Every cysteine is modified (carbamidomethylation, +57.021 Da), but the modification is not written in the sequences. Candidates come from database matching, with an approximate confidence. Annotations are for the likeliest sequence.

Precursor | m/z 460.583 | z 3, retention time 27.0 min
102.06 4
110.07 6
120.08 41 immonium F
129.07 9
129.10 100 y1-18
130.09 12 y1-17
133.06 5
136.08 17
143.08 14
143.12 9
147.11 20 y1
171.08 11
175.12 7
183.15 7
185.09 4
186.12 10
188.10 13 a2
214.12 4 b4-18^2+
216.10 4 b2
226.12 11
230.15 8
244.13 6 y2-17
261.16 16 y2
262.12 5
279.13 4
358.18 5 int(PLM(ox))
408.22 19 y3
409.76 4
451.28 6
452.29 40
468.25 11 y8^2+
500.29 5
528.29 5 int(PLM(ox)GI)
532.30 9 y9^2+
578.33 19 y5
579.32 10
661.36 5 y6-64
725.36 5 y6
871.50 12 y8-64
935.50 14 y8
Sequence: NTTKPLM(ox)GIFNK
Probability: 0.99
Alternative assignments: none found
Modifications: oxidation on M7 | Formula: C61H102N16O18S | Explained intensity: 62% | Bonds covered: 8 of 11 | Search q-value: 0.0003 | Residues whose order the peaks leave open: N1-T2, P5-L6, G8-I9

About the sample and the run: Digest: trypsin. Instrument and fragmentation method: Q Exactive HF, HCD.